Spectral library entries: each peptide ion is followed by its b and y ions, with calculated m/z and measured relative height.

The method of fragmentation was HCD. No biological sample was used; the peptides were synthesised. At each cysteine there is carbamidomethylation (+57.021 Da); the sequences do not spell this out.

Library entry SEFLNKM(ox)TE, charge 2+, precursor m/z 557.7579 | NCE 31
148.060 19 y1
217.082 100 b2
249.108 18 y2
364.150 38 b3
376.186 3 y6 2+
396.144 10 y3
449.721 7 y7 2+
477.234 4 b4
524.238 19 y4
591.277 3 b5
638.281 56 y5
719.372 4 b6
751.365 39 y6
866.408 8 b7
898.434 43 y7
967.455 4 b8

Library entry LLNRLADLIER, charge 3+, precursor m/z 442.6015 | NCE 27
175.119 6 y1
227.175 5 b2
249.163 2 b4 2+
304.162 7 y2
398.737 2 b7 2+
417.246 14 y3
455.279 1 b8 2+
493.293 2 y8 2+
497.319 3 b4
530.330 13 y4
550.315 100 y9 2+
606.857 71 y10 2+
610.404 2 b5
645.357 12 y5
681.441 2 b6
716.394 4 y6
796.468 11 b7
829.478 2 y7
909.552 3 b8

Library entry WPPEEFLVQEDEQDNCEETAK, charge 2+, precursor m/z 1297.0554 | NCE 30
147.113 2 y1
218.150 3 y2
284.139 21 b2
319.198 16 y3
381.192 3 b3
448.240 10 y4
577.283 5 y5
639.277 10 b5
737.313 3 y6
786.346 10 b6
851.356 22 y7
899.430 17 b7
966.383 12 y8
998.498 26 b8
1094.442 9 y9
1126.557 3 b9
1155.489 14 y19 2+
1204.016 100 y20 2+
1223.484 12 y10
1338.511 16 y11
1467.554 16 y12
1595.613 9 y13
1694.681 9 y14

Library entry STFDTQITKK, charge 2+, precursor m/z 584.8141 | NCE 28
147.113 12 y1
189.087 43 b2
275.208 11 y2
336.155 2 b3
359.727 6 y6 2+
376.255 21 y3
417.240 4 y7 2+
451.182 8 b4
489.340 11 y4
490.774 100 y8 2+
541.298 32 y9 2+
552.230 4 b5
617.398 10 y5
680.289 4 b6
718.446 36 y6
793.373 3 b7
833.473 56 y7
894.420 1 b8
980.541 70 y8
1081.589 1 y9

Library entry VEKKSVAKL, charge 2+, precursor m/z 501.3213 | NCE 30
132.102 14 y1
229.118 26 b2
260.197 22 y2
331.234 7 y3
357.213 6 b3
387.266 43 y7 2+
435.774 100 b8 2+
451.787 27 y8 2+
485.308 4 b4
517.334 17 y5
572.340 8 b5
645.429 29 y6
671.409 6 b6
742.446 36 b7
773.524 51 y7
870.541 3 b8
902.567 13 y8

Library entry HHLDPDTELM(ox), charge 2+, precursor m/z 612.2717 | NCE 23
166.053 100 y1
275.125 9 b2
279.137 53 y2
388.209 4 b3
408.180 4 y3
473.207 28 b8 2+
503.236 30 b4
509.228 5 y4
529.749 11 b9 2+
715.316 9 b6
721.307 16 y6
816.363 12 b7
836.334 4 y7
945.406 91 b8
949.418 4 y8
1058.490 100 b9

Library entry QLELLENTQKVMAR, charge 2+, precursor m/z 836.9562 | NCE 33
175.119 49 y1
242.150 43 b2
371.193 55 b3
377.197 22 y3
476.265 20 y4
484.277 10 b4
538.779 8 y9 2+
604.360 10 y5
651.864 10 y11 2+
716.385 12 y12 2+
732.419 16 y6
833.466 29 y7
840.446 10 b7
947.509 63 y8
1076.552 100 y9
1189.636 71 y10
1302.720 39 y11
1431.762 43 y12

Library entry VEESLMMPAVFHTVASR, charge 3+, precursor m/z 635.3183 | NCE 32
175.119 2 y1
229.118 51 b2
262.151 2 y2
333.188 4 y3
335.685 4 y6 2+
358.161 8 b3
409.219 3 y7 2+
432.257 5 y4
445.193 5 b4
458.754 6 y8 2+
494.272 7 y9 2+
533.304 15 y5
542.799 100 y10 2+
558.277 2 b5
608.319 27 y11 2+
670.363 22 y6
673.839 14 y12 2+
730.381 5 y13 2+
773.897 5 y14 2+
817.432 29 y7
838.418 4 y15 2+
916.500 9 y8
987.537 9 y9
1084.590 81 y10
1215.630 12 y11
1346.671 4 y12

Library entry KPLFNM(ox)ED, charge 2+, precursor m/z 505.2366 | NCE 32
134.045 58 y1
226.155 37 b2
263.087 9 y2
300.679 14 b5 2+
339.239 45 b3
374.197 31 b6 2+
410.123 15 y3
438.718 4 b7 2+
486.307 50 b4
524.166 10 y4
600.350 100 b5
671.234 4 y5
747.386 52 b6
876.428 20 b7

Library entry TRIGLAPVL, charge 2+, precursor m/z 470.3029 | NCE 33
132.102 15 y1
231.170 2 y2
258.156 1 b2
306.695 3 b6 2+
328.223 10 y3
355.221 16 b7 2+
428.262 2 b4
541.346 8 b5
612.383 100 b6
709.436 1 b7
808.504 22 b8